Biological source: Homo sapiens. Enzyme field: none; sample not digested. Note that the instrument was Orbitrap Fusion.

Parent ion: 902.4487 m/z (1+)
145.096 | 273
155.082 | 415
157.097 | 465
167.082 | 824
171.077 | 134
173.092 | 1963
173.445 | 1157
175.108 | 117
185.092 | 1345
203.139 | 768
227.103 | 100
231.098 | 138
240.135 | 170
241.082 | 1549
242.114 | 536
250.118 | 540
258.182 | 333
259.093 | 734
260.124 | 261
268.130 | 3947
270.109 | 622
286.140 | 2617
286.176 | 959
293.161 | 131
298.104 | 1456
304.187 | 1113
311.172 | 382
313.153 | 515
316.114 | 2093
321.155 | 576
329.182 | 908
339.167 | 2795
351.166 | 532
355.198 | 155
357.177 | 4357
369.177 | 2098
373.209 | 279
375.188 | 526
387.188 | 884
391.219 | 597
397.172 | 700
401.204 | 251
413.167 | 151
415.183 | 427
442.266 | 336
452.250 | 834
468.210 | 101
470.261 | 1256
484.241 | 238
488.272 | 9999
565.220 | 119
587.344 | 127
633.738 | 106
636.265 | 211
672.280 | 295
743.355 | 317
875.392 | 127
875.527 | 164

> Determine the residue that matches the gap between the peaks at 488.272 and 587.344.
Peak-to-peak difference 99.072; matches valine (V), residue mass 99.068.

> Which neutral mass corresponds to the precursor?
The value is 901.441 Da, the product of (m/z − 1.00728) and 1.

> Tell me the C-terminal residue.
Residue: leucine or isoleucine (L/I).

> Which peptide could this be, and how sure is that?
EEGVPSTAI
Match confidence: almost certain

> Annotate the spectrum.
y(2) at 203.14, a(2) at 231.10, internal STA-H2O at 242.11, b(2) at 259.09, internal STA at 260.12, internal EGV-H2O at 268.13, internal EGV at 286.14, y(3)-H2O at 286.18, y(3) at 304.19, b(3) at 316.11, internal PSTA at 357.18, y(4)-H2O at 373.21, a(4) at 387.19, y(4) at 391.22, b(4)-H2O at 397.17, b(4) at 415.18, y(5)-H2O at 470.26, y(5) at 488.27, y(6) at 587.34

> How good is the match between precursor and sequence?
The theoretical m/z is 902.4466, which gives an error of +2.4 ppm.

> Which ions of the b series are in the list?
b2, b3 and b4.